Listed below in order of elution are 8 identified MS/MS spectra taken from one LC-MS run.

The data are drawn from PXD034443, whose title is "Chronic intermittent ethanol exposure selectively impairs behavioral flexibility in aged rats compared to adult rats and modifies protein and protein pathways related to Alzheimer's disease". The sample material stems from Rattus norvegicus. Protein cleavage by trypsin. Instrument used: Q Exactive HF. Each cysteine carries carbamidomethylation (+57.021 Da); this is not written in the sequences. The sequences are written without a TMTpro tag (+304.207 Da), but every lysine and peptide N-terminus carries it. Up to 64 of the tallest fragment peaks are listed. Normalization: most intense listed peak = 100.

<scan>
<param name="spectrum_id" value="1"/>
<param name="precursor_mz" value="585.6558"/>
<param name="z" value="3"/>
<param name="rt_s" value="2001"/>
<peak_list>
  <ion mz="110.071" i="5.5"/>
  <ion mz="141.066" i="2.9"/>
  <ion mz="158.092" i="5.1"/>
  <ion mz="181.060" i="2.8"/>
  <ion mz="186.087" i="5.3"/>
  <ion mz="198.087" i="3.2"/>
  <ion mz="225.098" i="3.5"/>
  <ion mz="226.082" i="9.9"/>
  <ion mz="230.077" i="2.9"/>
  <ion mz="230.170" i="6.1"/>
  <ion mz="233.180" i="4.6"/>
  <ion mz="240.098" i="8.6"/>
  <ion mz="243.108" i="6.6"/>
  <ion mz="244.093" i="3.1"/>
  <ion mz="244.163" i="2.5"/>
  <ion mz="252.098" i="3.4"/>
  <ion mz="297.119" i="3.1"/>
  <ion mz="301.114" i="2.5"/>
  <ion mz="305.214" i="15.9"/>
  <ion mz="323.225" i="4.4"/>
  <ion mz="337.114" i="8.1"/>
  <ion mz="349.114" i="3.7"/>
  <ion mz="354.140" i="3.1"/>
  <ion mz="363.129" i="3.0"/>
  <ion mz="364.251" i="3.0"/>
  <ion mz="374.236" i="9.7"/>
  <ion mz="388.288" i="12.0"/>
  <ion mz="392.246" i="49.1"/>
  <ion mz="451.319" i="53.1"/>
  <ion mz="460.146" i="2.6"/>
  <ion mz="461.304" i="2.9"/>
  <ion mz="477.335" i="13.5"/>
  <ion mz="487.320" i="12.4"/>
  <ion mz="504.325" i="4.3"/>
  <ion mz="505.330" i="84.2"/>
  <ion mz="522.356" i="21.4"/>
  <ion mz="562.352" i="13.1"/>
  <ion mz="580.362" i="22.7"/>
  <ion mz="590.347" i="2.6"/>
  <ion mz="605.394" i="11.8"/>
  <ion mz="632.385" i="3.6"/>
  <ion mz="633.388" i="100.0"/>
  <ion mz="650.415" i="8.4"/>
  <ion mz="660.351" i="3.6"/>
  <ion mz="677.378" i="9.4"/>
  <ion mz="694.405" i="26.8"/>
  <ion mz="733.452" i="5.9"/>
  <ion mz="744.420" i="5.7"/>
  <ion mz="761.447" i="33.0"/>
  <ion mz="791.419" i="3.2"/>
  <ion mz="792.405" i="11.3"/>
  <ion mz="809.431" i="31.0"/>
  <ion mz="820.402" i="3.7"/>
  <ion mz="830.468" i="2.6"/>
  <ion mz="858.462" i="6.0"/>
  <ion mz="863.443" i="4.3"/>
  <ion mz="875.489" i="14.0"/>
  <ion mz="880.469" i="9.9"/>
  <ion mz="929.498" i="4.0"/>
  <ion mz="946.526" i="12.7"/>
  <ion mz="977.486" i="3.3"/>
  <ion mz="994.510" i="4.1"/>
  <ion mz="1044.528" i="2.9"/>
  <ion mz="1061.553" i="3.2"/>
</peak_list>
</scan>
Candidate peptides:
  SLQQNADNEK | very high, 99%
Chemical formula: C61[13C]14H125N17[15N]4O26
Backbone bonds with an ion: 9 of 9
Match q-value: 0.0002
Marked peaks:
158.092 int NA-CO
186.087 int NA
226.082 int NE-H2O
230.077 int DN
243.108 int QN
244.093 int NE
301.114 int NAD
305.214 tag ion
364.251 a1
392.246 b1
451.319 y1
477.335 a2
487.320 b2-H2O
505.330 b2
562.352 y2-H2O
580.362 y2
605.394 a3
633.388 b3
677.378 y3-NH3
694.405 y3
733.452 a4
744.420 b4-NH3
761.447 b4
791.419 y4-H2O
792.405 y4-NH3
809.431 y4
858.462 b5-NH3
863.443 y5-NH3
875.489 b5
880.469 y5
929.498 b6-NH3
946.526 b6
977.486 y6-NH3
994.510 y6
1044.528 b7-NH3
1061.553 b7

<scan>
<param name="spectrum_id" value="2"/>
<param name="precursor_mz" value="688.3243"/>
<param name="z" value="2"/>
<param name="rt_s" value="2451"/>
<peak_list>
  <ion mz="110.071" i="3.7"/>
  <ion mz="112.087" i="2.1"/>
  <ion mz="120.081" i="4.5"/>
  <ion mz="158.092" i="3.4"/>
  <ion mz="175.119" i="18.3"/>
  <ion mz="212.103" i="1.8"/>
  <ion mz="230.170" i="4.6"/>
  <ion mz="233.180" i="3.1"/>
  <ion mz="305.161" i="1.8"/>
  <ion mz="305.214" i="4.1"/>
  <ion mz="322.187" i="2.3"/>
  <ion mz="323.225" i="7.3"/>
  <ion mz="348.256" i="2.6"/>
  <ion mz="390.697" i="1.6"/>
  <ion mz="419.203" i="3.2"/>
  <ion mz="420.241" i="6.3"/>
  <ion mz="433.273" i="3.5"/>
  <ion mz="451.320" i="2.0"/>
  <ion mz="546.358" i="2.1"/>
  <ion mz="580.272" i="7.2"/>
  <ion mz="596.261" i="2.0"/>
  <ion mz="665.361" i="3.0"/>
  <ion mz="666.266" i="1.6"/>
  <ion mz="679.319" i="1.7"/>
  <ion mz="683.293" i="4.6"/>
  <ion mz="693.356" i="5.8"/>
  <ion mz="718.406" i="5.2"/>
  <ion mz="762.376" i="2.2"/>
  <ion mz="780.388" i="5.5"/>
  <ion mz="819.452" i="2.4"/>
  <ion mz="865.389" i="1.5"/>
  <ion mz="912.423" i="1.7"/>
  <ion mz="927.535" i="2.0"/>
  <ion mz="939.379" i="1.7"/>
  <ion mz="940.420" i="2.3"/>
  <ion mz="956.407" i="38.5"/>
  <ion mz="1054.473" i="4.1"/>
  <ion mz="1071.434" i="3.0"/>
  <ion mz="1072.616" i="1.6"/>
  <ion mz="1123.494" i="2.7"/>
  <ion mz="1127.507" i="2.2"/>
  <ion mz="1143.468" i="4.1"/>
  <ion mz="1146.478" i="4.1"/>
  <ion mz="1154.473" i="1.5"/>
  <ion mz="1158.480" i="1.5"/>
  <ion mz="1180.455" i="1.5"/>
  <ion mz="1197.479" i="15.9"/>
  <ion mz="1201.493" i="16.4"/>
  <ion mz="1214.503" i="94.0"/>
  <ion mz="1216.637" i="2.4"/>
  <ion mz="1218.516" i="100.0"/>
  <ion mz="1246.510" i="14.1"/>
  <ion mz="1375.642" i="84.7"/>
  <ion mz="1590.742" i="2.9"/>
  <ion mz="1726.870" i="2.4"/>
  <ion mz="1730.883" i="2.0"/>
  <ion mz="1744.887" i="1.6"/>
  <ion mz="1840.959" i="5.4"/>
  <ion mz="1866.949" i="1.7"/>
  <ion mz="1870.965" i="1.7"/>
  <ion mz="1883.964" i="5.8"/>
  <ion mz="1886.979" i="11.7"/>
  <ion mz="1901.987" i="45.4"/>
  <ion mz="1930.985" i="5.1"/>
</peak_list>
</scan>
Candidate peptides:
  DCISCNFR | very high, 99%
Chemical formula: C50[13C]7H91N15[15N]2O18S2
Backbone bonds with an ion: 7 of 7
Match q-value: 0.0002
Marked peaks:
112.087 immonium R-NH3
120.081 immonium F
158.092 y1-NH3
175.119 y1
305.161 y2-NH3
305.214 tag ion
322.187 y2
419.203 y3-NH3
420.241 b1
580.272 b2
596.261 y4
665.361 a3
666.266 y5-NH3
679.319 parent-H2O^2
683.293 y5
693.356 b3
762.376 b4-H2O
780.388 b4
912.423 a5
939.379 y7-NH3
940.420 b5
956.407 y7
1375.642 parent

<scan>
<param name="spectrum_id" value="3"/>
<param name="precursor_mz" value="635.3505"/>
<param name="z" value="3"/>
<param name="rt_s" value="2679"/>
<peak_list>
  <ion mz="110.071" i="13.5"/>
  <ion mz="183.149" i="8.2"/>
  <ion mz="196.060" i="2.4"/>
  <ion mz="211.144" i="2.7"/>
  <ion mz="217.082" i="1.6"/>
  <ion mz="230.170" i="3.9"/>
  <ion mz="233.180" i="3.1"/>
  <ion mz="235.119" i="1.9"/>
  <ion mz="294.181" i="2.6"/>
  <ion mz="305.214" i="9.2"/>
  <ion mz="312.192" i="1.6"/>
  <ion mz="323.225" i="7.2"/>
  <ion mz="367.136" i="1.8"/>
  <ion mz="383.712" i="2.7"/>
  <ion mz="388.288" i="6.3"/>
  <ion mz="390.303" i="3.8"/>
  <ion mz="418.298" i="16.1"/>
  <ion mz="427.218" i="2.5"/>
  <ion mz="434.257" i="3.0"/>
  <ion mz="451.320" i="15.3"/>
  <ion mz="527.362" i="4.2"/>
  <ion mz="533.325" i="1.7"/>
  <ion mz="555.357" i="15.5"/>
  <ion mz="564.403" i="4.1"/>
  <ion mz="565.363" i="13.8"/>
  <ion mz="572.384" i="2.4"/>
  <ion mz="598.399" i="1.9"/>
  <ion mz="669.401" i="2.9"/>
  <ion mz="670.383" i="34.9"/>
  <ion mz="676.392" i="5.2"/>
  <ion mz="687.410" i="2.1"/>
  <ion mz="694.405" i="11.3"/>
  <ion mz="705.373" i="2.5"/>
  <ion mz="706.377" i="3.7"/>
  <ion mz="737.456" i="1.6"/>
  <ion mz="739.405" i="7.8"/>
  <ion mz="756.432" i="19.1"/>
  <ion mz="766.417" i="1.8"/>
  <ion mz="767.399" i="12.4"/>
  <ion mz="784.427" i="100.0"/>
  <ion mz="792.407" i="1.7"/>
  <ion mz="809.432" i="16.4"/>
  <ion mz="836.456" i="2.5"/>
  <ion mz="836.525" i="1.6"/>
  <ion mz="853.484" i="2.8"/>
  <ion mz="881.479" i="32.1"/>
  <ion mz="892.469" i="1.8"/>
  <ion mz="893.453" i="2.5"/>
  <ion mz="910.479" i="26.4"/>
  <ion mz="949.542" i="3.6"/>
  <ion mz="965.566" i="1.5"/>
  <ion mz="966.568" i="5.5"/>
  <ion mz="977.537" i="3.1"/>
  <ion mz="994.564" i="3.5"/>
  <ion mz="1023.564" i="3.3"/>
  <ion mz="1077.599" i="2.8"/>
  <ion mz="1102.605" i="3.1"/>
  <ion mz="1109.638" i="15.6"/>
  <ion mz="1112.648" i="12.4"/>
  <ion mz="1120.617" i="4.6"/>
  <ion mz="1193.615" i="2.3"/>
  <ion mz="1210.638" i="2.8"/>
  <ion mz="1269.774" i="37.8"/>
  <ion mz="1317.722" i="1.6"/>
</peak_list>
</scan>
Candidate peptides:
  LHDNPLTDENK | very high, 99%
Chemical formula: C70[13C]14H136N18[15N]4O27
Backbone bonds with an ion: 10 of 10
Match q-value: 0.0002
Marked peaks:
110.071 immonium H
183.149 int PL-CO
211.144 int PL
217.082 int TD
294.181 int PLT-H2O
305.214 tag ion
312.192 int PLT
367.136 int HDN
383.712 b4-H2O^2
390.303 a1
418.298 b1
427.218 int PLTD
451.320 y1
527.362 a2
555.357 b2
565.363 y2
670.383 b3
676.392 y3-H2O
694.405 y3
756.432 a4
766.417 b4-H2O
767.399 b4-NH3
784.427 b4
792.407 y4-NH3
809.432 y4
853.484 a5
881.479 b5
892.469 y5-H2O
893.453 y5-NH3
910.479 y5
966.568 a6
977.537 b6-NH3
994.564 b6
1023.564 y6
1077.599 b7-H2O
1102.605 y7-H2O
1120.617 y7
1193.615 b8-NH3
1210.638 b8

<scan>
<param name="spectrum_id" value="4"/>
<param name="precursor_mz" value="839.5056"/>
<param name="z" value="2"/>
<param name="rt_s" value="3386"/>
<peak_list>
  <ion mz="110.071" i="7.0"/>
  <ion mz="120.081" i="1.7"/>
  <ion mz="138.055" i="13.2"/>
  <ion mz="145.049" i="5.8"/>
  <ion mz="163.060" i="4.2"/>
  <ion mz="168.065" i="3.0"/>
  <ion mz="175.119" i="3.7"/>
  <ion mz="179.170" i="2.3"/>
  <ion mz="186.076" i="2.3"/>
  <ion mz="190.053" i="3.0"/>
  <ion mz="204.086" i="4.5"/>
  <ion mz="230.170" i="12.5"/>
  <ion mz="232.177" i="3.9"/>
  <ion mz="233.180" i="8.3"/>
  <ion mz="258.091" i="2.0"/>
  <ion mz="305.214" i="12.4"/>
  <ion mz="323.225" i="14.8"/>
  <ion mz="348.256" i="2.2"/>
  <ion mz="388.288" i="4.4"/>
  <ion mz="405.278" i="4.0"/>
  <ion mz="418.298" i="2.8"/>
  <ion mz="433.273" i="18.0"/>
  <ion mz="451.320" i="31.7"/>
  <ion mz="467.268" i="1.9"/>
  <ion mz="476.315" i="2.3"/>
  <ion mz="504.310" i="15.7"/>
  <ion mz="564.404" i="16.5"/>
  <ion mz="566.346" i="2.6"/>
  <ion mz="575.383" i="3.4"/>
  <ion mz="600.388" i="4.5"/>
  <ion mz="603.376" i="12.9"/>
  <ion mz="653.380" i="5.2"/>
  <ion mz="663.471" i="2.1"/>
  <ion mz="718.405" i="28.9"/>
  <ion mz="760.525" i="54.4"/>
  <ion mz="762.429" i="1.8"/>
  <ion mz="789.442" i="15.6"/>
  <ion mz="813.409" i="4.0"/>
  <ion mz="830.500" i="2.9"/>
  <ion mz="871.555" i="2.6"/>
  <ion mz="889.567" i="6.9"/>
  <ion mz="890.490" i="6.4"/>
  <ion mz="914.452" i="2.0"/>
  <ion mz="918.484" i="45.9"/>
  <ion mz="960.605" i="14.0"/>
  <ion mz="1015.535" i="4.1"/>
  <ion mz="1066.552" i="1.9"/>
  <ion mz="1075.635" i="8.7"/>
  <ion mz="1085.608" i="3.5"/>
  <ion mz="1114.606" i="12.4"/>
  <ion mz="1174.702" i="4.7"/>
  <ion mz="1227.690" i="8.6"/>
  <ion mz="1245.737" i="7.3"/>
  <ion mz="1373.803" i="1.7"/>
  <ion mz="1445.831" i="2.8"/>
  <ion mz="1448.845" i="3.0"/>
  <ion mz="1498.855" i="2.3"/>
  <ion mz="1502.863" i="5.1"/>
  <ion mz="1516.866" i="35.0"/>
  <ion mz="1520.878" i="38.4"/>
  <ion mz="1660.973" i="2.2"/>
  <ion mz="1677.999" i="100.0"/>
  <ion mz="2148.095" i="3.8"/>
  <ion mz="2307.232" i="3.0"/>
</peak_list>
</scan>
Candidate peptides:
  QAVDAEPVLK | very high, 99%
Chemical formula: C63[13C]14H130N14[15N]4O22
Backbone bonds with an ion: 9 of 9
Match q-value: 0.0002
Marked peaks:
305.214 tag ion
405.278 a1
433.273 b1
451.320 y1
476.315 a2
504.310 b2
564.404 y2
575.383 a3
603.376 b3
663.471 y3
718.405 b4
760.525 y4
789.442 b5
830.500 parent-H2O^2
871.555 y5-H2O
889.567 y5
890.490 a6
918.484 b6
960.605 y6
1015.535 b7
1075.635 y7
1114.606 b8
1174.702 y8
1227.690 b9
1245.737 y9
1677.999 parent

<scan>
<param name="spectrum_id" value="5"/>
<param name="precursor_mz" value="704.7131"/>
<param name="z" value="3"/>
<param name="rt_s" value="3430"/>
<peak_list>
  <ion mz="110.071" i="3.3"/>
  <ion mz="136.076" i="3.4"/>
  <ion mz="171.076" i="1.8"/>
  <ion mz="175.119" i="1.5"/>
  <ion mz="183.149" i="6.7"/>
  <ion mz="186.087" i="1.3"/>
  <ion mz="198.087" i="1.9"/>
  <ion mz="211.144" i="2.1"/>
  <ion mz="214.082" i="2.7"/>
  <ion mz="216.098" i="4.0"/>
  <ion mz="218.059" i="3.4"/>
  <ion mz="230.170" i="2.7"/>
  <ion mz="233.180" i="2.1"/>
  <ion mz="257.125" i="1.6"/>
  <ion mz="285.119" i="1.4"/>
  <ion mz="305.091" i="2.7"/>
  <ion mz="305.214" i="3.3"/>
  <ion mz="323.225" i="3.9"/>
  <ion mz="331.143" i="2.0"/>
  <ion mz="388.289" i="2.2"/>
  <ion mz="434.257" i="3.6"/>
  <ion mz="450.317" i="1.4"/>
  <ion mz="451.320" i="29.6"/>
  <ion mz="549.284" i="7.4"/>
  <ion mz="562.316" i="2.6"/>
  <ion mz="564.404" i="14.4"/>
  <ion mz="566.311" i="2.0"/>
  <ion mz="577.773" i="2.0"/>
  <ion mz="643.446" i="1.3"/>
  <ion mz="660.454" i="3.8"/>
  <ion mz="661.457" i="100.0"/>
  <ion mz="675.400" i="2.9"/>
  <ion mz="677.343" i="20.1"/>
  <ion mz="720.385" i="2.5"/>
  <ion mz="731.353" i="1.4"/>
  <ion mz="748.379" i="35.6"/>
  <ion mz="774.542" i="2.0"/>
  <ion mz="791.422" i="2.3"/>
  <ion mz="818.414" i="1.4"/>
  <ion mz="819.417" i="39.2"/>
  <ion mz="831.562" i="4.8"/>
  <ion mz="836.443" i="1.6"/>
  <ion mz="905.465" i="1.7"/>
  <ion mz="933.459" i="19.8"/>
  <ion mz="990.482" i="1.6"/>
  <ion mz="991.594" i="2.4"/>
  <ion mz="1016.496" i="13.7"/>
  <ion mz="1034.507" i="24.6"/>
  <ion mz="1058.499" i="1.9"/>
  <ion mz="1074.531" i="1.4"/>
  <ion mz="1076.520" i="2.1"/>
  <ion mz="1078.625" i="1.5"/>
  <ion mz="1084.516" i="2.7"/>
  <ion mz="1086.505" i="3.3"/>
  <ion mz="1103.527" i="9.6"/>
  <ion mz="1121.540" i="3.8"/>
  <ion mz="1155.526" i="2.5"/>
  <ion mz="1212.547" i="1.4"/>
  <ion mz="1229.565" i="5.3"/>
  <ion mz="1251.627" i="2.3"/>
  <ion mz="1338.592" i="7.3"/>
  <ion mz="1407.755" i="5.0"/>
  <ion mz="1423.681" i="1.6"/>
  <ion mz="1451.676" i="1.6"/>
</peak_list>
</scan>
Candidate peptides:
  EDQAANTSCGLPLK | very high, 99%
Chemical formula: C77[13C]14H152N20[15N]4O30S
Backbone bonds with an ion: 13 of 13
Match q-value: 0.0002
Marked peaks:
183.149 int LP-CO
186.087 int AN
198.087 int NT-H2O
211.144 int LP
216.098 int NT
218.059 int CG
257.125 int AAN
305.091 int SCG
305.214 tag ion
331.143 int CGL
434.257 b1
451.320 y1
549.284 b2
564.404 y2
643.446 y3-H2O
661.457 y3
677.343 b3
720.385 a4
731.353 b4-NH3
748.379 b4
774.542 y4
791.422 a5
819.417 b5
831.562 y5
905.465 a6
933.459 b6
991.594 y6
1016.496 b7-H2O
1034.507 b7
1078.625 y7
1103.527 b8-H2O
1121.540 b8
1338.592 b10
1423.681 a11
1451.676 b11

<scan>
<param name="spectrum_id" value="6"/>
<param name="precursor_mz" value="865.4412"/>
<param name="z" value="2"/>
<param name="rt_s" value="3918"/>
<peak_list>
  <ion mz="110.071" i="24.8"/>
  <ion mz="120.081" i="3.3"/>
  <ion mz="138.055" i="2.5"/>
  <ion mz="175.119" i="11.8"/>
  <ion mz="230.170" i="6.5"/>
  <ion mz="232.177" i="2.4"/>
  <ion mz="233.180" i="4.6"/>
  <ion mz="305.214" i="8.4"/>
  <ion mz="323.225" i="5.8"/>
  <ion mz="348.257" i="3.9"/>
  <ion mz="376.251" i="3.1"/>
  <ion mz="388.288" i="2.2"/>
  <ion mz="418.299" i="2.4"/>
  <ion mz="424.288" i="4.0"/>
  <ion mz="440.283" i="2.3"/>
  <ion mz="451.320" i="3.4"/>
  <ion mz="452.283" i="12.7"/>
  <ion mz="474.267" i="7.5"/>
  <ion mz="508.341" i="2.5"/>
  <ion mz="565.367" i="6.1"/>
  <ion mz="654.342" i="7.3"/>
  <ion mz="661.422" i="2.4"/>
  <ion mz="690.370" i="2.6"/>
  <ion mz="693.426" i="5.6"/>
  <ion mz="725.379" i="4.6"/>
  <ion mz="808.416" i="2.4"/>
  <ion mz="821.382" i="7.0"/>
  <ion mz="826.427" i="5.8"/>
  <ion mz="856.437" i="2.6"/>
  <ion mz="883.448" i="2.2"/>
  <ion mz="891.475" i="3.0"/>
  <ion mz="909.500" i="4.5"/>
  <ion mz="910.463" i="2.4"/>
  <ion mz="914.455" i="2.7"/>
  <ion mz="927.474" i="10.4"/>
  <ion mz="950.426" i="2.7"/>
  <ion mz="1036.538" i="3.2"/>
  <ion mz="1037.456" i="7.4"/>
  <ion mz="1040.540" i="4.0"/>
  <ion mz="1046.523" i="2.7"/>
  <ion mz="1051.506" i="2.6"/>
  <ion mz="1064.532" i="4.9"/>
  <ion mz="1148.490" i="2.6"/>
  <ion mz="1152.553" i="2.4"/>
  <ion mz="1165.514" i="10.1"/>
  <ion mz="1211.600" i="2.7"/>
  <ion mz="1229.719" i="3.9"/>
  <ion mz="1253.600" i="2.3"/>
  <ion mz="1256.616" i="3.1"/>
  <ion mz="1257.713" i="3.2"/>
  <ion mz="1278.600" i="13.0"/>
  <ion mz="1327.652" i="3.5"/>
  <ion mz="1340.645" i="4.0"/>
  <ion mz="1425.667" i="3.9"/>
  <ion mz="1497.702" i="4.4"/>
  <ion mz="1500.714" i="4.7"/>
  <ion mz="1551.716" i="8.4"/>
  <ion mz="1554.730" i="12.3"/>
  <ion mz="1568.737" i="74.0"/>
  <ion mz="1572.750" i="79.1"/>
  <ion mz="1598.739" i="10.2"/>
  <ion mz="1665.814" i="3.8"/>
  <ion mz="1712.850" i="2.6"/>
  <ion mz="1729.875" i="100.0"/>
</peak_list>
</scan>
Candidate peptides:
  FIQSEMSEAVER | very high, 99%
Chemical formula: C68[13C]7H121N17[15N]2O25S
Backbone bonds with an ion: 9 of 11
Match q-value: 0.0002
Marked peaks:
120.081 immonium F
175.119 y1
305.214 tag ion
424.288 a1
452.283 b1
474.267 y4
565.367 b2
693.426 b3
821.382 y7
856.437 parent-H2O^2
909.500 b5
950.426 y8
1037.456 y9
1040.540 b6
1148.490 y10-NH3
1165.514 y10
1256.616 b8
1278.600 y11
1327.652 b9
1729.875 parent

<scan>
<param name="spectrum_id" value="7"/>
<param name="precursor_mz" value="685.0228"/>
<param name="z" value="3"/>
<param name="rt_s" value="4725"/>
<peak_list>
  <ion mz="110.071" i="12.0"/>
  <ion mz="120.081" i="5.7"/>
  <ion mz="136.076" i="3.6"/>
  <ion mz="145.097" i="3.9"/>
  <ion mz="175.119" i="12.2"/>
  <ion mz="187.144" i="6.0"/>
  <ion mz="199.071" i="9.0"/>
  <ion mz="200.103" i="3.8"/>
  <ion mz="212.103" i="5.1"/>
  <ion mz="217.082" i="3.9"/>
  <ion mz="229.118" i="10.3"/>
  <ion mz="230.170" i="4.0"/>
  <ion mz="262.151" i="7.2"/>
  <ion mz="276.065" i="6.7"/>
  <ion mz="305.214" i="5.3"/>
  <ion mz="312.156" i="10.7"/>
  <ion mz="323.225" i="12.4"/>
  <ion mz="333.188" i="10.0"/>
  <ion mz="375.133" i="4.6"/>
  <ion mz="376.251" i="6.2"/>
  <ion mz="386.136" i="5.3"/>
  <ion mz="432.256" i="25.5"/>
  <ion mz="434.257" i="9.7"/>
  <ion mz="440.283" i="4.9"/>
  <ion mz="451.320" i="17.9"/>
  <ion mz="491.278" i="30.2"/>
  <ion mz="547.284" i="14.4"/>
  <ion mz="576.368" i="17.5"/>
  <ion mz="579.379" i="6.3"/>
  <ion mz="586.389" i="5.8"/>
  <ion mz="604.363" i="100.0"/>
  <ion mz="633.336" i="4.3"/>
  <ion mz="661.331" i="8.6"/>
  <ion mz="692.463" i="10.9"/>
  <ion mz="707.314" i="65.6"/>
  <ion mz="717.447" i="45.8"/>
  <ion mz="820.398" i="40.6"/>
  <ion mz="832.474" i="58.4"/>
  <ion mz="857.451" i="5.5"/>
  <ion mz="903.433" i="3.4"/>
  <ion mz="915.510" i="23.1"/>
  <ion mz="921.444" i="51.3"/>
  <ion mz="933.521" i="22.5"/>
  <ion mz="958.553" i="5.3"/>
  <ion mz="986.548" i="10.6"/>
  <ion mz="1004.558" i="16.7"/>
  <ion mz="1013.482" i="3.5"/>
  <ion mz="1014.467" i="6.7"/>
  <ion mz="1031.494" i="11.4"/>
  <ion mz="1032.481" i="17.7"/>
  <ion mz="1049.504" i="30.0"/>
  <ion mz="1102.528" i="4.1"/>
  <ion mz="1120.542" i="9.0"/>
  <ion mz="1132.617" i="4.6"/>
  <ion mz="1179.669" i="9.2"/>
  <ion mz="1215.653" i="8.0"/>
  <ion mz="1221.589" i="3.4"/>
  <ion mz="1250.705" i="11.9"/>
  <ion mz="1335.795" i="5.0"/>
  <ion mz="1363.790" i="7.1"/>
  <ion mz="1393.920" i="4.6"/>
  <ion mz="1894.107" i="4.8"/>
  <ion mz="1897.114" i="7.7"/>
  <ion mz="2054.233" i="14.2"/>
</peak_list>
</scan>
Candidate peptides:
  EGILDTAQTICDVASR | very high, 99%
Chemical formula: C79[13C]7H146N22[15N]2O31S
Backbone bonds with an ion: 15 of 15
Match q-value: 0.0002
Marked peaks:
175.119 y1
199.071 int DT-H2O
200.103 int AQ
217.082 int DT
229.118 int LD
262.151 y2
276.065 int CD
305.214 tag ion
333.188 y3
375.133 int CDV
432.256 y4
434.257 b1
491.278 b2
547.284 y5
576.368 a3
604.363 b3
707.314 y6
717.447 b4
820.398 y7
832.474 b5
903.433 y8-H2O
915.510 b6-H2O
921.444 y8
933.521 b6
986.548 b7-H2O
1004.558 b7
1031.494 y9-H2O
1032.481 y9-NH3
1049.504 y9
1102.528 y10-H2O
1120.542 y10
1132.617 b8
1215.653 b9-H2O
1221.589 y11

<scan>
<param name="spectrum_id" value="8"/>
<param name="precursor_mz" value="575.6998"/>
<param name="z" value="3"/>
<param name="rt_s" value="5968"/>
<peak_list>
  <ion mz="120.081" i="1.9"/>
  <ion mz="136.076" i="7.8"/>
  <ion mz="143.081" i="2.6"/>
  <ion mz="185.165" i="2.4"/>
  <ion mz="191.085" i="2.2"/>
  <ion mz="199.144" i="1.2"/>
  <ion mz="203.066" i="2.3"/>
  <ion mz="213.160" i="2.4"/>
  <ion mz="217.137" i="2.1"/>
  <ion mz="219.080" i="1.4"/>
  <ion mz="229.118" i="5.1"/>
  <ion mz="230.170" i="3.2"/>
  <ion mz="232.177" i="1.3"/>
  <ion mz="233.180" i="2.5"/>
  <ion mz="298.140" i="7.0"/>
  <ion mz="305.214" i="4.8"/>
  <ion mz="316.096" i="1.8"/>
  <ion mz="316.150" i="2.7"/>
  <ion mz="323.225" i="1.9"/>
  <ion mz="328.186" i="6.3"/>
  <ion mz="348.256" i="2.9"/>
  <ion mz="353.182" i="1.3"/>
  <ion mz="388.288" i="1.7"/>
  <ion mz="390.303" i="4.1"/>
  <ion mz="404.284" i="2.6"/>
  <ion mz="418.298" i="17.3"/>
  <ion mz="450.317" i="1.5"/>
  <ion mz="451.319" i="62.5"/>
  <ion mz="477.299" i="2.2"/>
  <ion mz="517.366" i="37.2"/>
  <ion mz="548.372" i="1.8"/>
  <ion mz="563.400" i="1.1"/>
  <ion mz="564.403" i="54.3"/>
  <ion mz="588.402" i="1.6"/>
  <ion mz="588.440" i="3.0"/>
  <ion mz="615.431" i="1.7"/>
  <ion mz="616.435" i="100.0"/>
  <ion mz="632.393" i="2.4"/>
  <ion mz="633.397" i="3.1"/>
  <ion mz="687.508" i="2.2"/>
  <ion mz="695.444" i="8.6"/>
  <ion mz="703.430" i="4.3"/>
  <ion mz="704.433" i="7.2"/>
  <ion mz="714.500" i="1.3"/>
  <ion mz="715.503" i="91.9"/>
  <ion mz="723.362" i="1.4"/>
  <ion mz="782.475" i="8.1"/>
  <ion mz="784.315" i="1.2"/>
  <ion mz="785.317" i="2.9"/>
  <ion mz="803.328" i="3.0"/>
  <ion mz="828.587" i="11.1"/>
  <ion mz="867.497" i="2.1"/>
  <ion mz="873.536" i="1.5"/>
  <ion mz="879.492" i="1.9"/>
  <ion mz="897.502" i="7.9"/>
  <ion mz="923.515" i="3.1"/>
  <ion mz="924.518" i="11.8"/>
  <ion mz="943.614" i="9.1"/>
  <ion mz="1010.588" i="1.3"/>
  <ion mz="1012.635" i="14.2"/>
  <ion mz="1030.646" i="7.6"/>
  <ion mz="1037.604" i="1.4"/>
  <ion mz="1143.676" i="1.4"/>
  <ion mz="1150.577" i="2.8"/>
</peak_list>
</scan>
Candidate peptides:
  IVVVLDSMIK | very high, 99%
Chemical formula: C67[13C]14H143N13[15N]4O20S
Backbone bonds with an ion: 9 of 9
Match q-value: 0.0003
Marked peaks:
185.165 int VL-CO
191.085 int SM-CO
199.144 int VV
203.066 int DS
213.160 int VL
219.080 int SM
229.118 int LD
298.140 int LDS-H2O
305.214 tag ion
316.150 int LDS
328.186 int VLD
390.303 a1
418.298 b1
451.319 y1
517.366 b2
564.403 y2
588.440 a3
616.435 b3
687.508 a4
695.444 y3
715.503 b4
782.475 y4
828.587 b5
879.492 y5-H2O
897.502 y5
943.614 b6
1010.588 y6
1012.635 b7-H2O
1030.646 b7
1143.676 b8-H2O